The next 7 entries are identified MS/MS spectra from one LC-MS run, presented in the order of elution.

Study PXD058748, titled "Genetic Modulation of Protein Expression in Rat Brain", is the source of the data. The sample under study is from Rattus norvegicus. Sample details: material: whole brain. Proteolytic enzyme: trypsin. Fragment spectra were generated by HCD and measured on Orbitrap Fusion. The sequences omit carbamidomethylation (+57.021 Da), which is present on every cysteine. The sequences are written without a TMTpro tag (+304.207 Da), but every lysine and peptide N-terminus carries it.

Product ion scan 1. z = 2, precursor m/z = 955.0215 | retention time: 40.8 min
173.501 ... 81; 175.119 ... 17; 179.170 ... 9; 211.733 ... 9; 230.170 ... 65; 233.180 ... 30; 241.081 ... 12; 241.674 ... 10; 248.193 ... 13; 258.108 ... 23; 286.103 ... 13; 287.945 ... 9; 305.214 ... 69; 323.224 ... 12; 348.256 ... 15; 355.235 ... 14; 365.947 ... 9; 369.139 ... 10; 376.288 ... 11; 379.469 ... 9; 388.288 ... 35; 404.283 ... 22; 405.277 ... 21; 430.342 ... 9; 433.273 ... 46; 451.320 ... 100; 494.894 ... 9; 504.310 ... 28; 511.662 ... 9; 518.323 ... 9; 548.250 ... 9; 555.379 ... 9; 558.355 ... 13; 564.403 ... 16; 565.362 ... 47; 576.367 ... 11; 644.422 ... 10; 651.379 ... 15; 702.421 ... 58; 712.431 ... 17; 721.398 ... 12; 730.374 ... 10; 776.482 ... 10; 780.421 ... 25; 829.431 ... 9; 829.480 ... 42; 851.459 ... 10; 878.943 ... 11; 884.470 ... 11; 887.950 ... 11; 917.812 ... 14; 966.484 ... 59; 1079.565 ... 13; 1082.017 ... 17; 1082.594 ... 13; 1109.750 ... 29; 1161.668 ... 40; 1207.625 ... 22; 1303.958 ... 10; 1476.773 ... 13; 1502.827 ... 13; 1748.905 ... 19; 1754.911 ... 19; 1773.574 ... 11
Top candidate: QAFEADIQHNK
Match confidence: firm
Modified residues: only the fixed ones; Calculated mass: 1908.0351 Da; Species: Rattus norvegicus
Fragment matches: 305.214: tag ion; 405.277: a1; 433.273: b1; 451.320: y1; 504.310: b2; 565.362: y2; 651.379: b3; 702.421: y3; 730.374: y10-NH3++; 780.421: b4; 851.459: b5; 966.484: b6; 1079.565: b7; 1207.625: b8; 1476.773: y10

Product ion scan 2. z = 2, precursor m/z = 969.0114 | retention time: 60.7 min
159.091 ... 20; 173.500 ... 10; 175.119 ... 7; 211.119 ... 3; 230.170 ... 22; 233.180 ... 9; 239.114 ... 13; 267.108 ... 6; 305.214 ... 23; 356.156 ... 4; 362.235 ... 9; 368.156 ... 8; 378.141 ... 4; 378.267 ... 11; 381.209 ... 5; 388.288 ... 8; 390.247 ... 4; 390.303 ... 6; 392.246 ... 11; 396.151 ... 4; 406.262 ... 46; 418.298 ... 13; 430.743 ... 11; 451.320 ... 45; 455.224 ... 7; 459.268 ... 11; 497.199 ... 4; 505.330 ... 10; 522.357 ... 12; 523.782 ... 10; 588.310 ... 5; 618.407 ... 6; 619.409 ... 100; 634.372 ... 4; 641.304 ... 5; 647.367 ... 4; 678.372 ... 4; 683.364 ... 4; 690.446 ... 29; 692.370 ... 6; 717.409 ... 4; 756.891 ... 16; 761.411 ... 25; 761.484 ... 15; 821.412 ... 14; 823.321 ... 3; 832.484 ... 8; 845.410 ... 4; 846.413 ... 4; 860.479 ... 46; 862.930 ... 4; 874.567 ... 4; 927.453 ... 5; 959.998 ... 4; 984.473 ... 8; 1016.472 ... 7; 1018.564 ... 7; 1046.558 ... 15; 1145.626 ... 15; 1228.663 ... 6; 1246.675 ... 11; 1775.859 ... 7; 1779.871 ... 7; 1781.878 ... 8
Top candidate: LSPDAPDWNDAK
Match confidence: good
Modified residues: only the fixed ones; Calculated mass: 1936.0187 Da; Species: Rattus norvegicus
Fragment matches: 159.091: imm(W); 305.214: tag ion; 390.303: a1; 418.298: b1; 451.320: y1; 505.330: b2; 522.357: y2; 717.409: b4
Apparently also in the isolation window: TPSGNVWVTHEEM(ox)ENLAAPAK, 3+, precursor 969.17. Ions: 619.409: y3; 647.367: b4; 690.446: y4; 761.411: b5; 761.484: y5; 860.479: b6; 874.567: y6; 1046.558: b7; 1145.626: b8; 1246.675: b9

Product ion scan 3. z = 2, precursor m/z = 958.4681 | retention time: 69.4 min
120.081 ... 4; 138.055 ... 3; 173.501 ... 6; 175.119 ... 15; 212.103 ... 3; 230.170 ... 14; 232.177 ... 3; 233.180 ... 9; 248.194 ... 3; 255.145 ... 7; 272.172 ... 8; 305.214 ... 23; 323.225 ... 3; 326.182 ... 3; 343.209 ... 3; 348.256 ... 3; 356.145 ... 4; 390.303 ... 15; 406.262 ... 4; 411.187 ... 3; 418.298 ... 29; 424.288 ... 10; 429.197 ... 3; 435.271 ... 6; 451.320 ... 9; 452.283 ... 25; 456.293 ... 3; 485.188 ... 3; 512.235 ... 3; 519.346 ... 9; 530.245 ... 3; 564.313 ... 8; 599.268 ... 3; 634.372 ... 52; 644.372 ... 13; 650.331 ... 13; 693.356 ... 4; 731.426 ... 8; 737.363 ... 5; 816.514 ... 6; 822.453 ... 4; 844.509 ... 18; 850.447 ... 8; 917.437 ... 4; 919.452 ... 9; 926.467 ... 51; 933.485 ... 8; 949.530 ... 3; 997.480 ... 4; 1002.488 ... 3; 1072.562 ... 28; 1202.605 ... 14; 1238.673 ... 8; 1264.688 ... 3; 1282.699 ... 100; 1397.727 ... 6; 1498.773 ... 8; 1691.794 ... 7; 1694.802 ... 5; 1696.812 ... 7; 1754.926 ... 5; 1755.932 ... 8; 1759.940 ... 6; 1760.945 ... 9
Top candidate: TEDSLM(ox)PEEEFLR
Match confidence: good
Modified residues: oxidation on M6; Calculated mass: 1914.9205 Da; Species: Rattus norvegicus
Fragment matches: 120.081: imm(F); 175.119: y1; 305.214: tag ion; 406.262: b1; 435.271: y3; 564.313: y4; 650.331: b3; 693.356: y5; 737.363: b4; 822.453: a5; 850.447: b5; 919.452: y7; 926.467: precursor-CH4SO++; 933.485: b6-CH4SO; 997.480: b6; 1002.488: y8-CH4SO; 1202.605: y10-CH4SO
Apparently also in the isolation window: LTDPIPTTETSIAPR, 2+, precursor 958.54. Ions: 272.172: y2; 343.209: y3; 456.293: y4; 519.346: b2; 634.372: b3; 644.372: y6; 731.426: b4; 844.509: b5; 1072.562: y10; 1282.699: y12; 1397.727: y13; 1498.773: y14

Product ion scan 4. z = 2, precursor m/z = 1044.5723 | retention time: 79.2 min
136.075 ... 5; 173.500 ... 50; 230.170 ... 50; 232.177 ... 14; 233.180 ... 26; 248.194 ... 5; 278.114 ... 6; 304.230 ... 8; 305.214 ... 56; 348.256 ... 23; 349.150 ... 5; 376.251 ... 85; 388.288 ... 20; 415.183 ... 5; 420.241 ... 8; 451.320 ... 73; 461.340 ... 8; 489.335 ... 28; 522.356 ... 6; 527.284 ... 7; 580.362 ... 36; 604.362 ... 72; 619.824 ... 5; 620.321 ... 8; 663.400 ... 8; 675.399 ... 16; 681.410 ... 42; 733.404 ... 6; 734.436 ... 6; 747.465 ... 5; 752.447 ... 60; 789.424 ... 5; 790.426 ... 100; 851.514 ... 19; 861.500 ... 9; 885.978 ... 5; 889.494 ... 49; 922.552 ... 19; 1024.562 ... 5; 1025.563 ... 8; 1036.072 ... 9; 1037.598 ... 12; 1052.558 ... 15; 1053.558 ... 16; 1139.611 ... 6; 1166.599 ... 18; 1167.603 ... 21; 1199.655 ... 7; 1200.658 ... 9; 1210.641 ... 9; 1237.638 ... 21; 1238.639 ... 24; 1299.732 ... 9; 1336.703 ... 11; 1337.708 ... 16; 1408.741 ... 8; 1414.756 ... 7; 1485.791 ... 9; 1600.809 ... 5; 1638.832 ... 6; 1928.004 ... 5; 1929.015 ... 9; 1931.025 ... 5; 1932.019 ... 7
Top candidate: ALDADVYNAVATEK
Match confidence: firm
Modified residues: only the fixed ones; Calculated mass: 2087.1396 Da
Fragment matches: 136.075: imm(Y); 278.114: int(YN); 305.214: tag ion; 348.256: a1; 349.150: int(YNA); 376.251: b1; 415.183: int(LDAD); 451.320: y1; 461.340: a2; 489.335: b2; 580.362: y2; 604.362: b3; 663.400: y3-H2O; 675.399: b4; 681.410: y3; 734.436: y4-H2O; 752.447: y4; 790.426: b5; 851.514: y5; 861.500: a6; 889.494: b6; 922.552: y6; 1024.562: a7; 1036.072: precursor-NH3++; 1052.558: b7; 1053.558: b7 13C; 1166.599: b8; 1167.603: b8 13C; 1199.655: y8; 1200.658: y8 13C; 1237.638: b9; 1238.639: b9 13C; 1336.703: b10; 1337.708: b10 13C

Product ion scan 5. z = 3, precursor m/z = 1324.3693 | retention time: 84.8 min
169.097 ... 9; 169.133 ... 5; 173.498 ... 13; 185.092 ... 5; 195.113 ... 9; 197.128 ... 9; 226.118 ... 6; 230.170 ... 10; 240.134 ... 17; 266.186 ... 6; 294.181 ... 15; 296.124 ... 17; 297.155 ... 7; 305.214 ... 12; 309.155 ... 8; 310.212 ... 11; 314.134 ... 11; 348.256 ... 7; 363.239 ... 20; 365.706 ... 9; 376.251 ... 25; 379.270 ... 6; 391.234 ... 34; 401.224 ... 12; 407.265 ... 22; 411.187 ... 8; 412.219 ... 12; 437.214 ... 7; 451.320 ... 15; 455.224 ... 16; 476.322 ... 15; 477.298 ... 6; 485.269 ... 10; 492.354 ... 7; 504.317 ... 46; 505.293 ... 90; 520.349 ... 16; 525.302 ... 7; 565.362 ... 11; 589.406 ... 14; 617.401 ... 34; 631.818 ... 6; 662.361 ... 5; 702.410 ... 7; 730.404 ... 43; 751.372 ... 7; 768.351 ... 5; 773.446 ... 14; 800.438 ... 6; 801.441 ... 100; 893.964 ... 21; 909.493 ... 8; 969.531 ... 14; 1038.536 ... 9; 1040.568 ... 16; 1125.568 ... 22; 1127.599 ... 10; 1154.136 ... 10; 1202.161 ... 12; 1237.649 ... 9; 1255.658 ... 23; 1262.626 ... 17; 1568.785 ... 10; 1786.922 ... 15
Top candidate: AEPQAPAASQPSEPPPVLIPSINIHSENTENK
Match confidence: firm
Modified residues: only the fixed ones; Calculated mass: 3970.0933 Da; Species: Rattus norvegicus
Fragment matches: 169.097: int(AP); 169.133: int(PV-CO); 185.092: int(PS); 195.113: int(PP); 197.128: int(PV); 226.118: int(PQ); 240.134: int(APA); 294.181: int(PPV); 296.124: int(PSE-H2O); 297.155: int(PQA); 305.214: tag ion; 310.212: int(PVL); 314.134: int(PSE); 348.256: a1; 376.251: b1; 391.234: int(PPPV); 407.265: int(PPVL); 411.187: int(PSEP); 412.219: int(PSIN); 451.320: y1; 455.224: int(PAASQ); 477.298: a2; 504.317: int(PPPVL); 505.293: b2; 520.349: int(PPVLI); 525.302: int(PSINI); 565.362: y2; 617.401: int(PPPVLI); 631.818: y8++; 662.361: int(PSINIH); 702.410: a4; 730.404: b4; 773.446: a5; 801.441: b5; 893.964: y13++; 909.493: y5; 969.531: b7; 1038.536: y6; 1040.568: b8; 1125.568: y7; 1127.599: b9; 1202.161: y19++; 1237.649: b10-H2O; 1255.658: b10; 1262.626: y8; 1568.785: b13; 1786.922: y13

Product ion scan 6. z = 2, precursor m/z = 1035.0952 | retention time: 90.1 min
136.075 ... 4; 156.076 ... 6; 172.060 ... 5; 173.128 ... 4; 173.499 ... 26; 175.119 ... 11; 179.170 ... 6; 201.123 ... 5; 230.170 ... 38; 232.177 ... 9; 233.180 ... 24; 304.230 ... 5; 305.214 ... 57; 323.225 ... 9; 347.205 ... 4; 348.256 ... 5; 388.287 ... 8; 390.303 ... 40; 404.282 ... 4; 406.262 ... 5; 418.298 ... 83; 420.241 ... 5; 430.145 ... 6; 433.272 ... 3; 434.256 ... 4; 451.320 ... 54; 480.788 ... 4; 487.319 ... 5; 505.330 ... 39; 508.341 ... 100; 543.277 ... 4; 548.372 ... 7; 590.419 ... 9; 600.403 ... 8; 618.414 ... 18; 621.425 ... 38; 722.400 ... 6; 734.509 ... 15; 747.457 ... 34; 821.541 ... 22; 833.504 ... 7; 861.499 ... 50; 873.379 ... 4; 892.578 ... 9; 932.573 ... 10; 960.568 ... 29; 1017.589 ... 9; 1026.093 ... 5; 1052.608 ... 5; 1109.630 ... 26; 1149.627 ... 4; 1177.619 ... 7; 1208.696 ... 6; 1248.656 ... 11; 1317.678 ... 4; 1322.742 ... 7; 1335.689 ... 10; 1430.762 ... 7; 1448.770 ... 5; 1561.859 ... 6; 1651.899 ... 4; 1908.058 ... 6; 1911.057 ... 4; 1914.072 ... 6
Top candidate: ISLENVGCASLIGK
Match confidence: firm
Modified residues: only the fixed ones; Calculated mass: 2068.1848 Da; Species: Rattus norvegicus
Fragment matches: 173.128: int(SL-CO); 201.123: int(SL); 305.214: tag ion; 390.303: a1; 418.298: b1; 451.320: y1; 487.319: b2-H2O; 505.330: b2; 508.341: y2; 590.419: a3; 600.403: b3-H2O; 618.414: b3; 621.425: y3; 734.509: y4; 747.457: b4; 821.541: y5; 833.504: a5; 861.499: b5; 892.578: y6; 932.573: a6; 960.568: b6; 1017.589: b7; 1026.093: precursor-H2O++; 1052.608: y7; 1109.630: y8; 1149.627: a8; 1177.619: b8; 1208.696: y9; 1248.656: b9; 1317.678: b10-H2O; 1322.742: y10; 1335.689: b10; 1430.762: b11-H2O; 1448.770: b11; 1561.859: b12; 1651.899: y13

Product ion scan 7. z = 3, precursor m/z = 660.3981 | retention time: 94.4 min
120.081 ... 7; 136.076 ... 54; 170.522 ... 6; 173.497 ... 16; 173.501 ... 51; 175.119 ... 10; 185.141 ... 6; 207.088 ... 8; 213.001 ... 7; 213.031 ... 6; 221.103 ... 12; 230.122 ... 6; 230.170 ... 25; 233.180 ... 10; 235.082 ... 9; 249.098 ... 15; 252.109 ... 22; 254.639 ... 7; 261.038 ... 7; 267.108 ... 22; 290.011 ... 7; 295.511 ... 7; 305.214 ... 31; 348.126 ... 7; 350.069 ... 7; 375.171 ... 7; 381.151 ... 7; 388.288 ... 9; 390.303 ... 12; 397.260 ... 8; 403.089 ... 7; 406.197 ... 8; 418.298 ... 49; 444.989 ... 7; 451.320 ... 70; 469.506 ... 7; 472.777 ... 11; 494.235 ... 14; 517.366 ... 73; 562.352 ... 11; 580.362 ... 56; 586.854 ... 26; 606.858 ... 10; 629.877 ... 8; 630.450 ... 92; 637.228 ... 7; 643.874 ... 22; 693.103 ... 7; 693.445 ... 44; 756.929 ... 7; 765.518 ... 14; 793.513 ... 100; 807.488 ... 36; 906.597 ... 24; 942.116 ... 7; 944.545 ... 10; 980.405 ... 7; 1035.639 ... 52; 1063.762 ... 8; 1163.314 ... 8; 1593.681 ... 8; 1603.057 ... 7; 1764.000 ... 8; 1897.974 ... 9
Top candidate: LVIYLEHNLEK
Match confidence: firm
Modified residues: only the fixed ones; Calculated mass: 1978.1748 Da; Species: Rattus norvegicus
Fragment matches: 136.076: imm(Y); 249.098: int(EH-H2O); 252.109: int(HN); 267.108: int(EH); 305.214: tag ion; 381.151: int(EHN); 390.303: a1; 406.197: int(YLE); 418.298: b1; 451.320: y1; 472.777: y5++; 494.235: int(LEHN); 517.366: b2; 562.352: y2-H2O; 580.362: y2; 586.854: b7++; 630.450: b3; 643.874: b8++; 693.445: y3; 765.518: a4; 793.513: b4; 807.488: y4; 906.597: b5; 944.545: y5; 1035.639: b6